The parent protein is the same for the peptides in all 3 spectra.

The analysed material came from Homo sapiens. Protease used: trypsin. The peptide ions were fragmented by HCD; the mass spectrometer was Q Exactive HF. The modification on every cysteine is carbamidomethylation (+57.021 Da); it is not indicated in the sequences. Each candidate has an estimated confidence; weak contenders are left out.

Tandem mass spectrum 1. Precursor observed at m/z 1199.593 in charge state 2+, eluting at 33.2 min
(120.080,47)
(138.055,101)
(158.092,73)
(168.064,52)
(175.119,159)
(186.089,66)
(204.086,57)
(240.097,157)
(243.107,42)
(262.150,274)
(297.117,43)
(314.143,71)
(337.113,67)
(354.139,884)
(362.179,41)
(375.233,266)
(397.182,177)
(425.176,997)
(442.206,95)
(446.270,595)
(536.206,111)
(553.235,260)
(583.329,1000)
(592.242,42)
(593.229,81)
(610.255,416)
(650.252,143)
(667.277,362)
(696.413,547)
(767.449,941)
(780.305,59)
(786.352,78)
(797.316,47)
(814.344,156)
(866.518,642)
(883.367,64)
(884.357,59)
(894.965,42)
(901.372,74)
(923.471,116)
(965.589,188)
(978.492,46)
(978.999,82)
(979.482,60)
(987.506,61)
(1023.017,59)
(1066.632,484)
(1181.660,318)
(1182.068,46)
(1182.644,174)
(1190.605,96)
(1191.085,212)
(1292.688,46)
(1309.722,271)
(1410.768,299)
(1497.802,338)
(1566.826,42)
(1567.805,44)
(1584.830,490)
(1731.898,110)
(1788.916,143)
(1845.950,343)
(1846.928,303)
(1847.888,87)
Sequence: [Gln->pyro-Glu]-QQNAQGGFSSTQDTVVALHALSR
Probability correct: 99%
Ions assigned:
* 583.33 = y5
* 425.18 = b4
* 767.45 = y7
* 354.14 = b3
* 866.52 = y8
* 446.27 = y4
* 696.41 = y6
* 1584.83 = y15
* 1066.63 = y10
* 610.26 = b6
* 667.28 = b7
* 1845.95 = y18
* 1497.80 = y14
* 1181.66 = y11
* 1410.77 = y13
* 262.15 = y2
* 1309.72 = y12
* 375.23 = y3
* 553.24 = b5
* 1191.09 = precursor-NH3²⁺
* 965.59 = y9
* 397.18 = a4
* 175.12 = y1
* 240.10 = b2
* 814.34 = b8
* 650.25 = b7-NH3
* 1788.92 = y17
* 923.47 = y18²⁺
* 536.21 = b5-NH3
* 1731.90 = y16
* 442.21 = int. QNAQ
* 979.00 = y19-H2O²⁺+i
* 593.23 = b6-NH3
* 786.35 = a8
* 901.37 = b9
* 158.09 = y1-NH3
* 314.14 = int. QNA
* 337.11 = b3-NH3
* 883.37 = b9-H2O
* 987.51 = y19²⁺
* 884.36 = b9-NH3
* 1023.02 = y20²⁺
* 120.08 = imm(F)
* 797.32 = b8-NH3
* 1292.69 = y12-NH3
* 978.49 = y19-H2O²⁺
* 1567.81 = y15-NH3
* 1566.83 = y15-H2O
* 894.97 = y17²⁺
* 592.24 = b6-H2O
* 243.11 = int. QN

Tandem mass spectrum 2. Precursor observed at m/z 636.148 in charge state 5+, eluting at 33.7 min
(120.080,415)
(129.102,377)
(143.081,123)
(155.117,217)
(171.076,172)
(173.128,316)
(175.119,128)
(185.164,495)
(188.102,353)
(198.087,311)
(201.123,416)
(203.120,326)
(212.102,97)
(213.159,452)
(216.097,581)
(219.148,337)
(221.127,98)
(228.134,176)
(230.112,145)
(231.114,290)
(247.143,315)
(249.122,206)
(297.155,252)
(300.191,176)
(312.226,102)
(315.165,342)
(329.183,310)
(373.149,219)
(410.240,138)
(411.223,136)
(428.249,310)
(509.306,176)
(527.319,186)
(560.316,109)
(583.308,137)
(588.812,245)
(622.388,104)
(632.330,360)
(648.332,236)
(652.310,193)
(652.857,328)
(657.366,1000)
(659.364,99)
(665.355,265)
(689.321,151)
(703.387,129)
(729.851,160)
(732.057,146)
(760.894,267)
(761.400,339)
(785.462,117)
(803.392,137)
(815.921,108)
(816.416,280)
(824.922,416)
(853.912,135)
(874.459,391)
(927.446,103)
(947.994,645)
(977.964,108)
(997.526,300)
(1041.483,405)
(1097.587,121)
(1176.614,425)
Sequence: NTVLVLNTQSLVFVQTDKPMYKPGQTVR
Probability correct: 99%
Ions assigned:
* 657.37 = y6
* 947.99 = y16²⁺
* 216.10 = b2
* 185.16 = int. VL-CO
* 213.16 = int. VL
* 1176.61 = y10
* 824.92 = y14²⁺
* 201.12 = int. TV
* 120.08 = imm(F)
* 874.46 = y15²⁺
* 632.33 = y16³⁺
* 188.10 = a2
* 315.17 = b3
* 761.40 = y13²⁺+i
* 219.15 = int. VF-CO
* 652.86 = y11²⁺
* 173.13 = int. TV-CO
* 247.14 = int. VF
* 198.09 = b2-H2O
* 329.18 = y6²⁺
* 428.25 = b4
* 997.53 = y17²⁺
* 816.42 = y14-NH3²⁺
* 760.89 = y13²⁺
* 665.36 = y17³⁺
* 297.16 = b3-H2O
* 588.81 = y10²⁺
* 527.32 = b5
* 228.13 = int. LN
* 300.19 = int. SLV
* 509.31 = b5-H2O
* 732.06 = y19³⁺
* 230.11 = int. TQ
* 410.24 = b4-H2O
* 583.31 = y15³⁺
* 411.22 = b4-NH3
* 175.12 = y1
* 1097.59 = y19²⁺
* 785.46 = y7
* 560.32 = y5
* 815.92 = y14-H2O²⁺
* 622.39 = b6-H2O
* 312.23 = int. VLV
* 212.10 = int. TQ-H2O

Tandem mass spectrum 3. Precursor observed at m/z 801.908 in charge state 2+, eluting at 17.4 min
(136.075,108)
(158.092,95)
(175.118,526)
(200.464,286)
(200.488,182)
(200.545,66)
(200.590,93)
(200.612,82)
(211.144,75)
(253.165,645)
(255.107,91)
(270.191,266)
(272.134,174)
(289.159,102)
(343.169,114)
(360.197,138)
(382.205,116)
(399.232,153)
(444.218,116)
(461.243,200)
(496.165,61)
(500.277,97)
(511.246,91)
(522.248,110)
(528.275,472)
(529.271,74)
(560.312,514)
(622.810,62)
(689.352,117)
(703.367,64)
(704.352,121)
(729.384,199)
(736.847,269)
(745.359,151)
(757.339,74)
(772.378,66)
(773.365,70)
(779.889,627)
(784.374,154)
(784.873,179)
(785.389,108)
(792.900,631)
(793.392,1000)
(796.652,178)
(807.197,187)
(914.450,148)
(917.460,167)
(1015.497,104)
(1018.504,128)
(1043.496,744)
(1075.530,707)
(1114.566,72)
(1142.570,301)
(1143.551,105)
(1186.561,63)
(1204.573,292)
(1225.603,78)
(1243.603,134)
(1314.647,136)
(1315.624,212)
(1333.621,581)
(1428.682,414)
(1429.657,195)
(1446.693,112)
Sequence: IREEGTDLEVTANR
Probability correct: 99%
Ions assigned:
* 793.39 = precursor-NH3²⁺
* 1043.50 = b9
* 1075.53 = y10
* 253.17 = b2-NH3
* 792.90 = precursor-H2O²⁺
* 1333.62 = y12
* 175.12 = y1
* 560.31 = y5
* 528.28 = b4
* 1428.68 = b13
* 1142.57 = b10
* 1204.57 = y11
* 736.85 = y13-NH3²⁺
* 270.19 = b2
* 1315.62 = y12-H2O
* 461.24 = y4
* 272.13 = y2-NH3
* 917.46 = y8
* 399.23 = b3
* 745.36 = y13²⁺
* 914.45 = b8
* 360.20 = y3
* 1314.65 = b12
* 1243.60 = b11
* 1018.50 = y9
* 689.35 = y6
* 382.21 = b3-NH3
* 444.22 = y4-NH3
* 343.17 = y3-NH3
* 522.25 = b9²⁺
* 1015.50 = a9
* 289.16 = y2
* 500.28 = a4
* 158.09 = y1-NH3
* 511.25 = b4-NH3
* 1225.60 = b11-H2O
* 529.27 = y10-H2O²⁺
* 1114.57 = a10
* 1186.56 = y11-H2O

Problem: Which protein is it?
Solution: Pregnancy zone protein (PZP, P20742).

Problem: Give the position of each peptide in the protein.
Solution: NTVLVLNTQSLVFVQTDKPMYKPGQTVR (117-144), IREEGTDLEVTANR (322-335), QQNAQGGFSSTQDTVVALHALSR (1247-1269).

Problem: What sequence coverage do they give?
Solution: 65 out of 1482 residues (4%).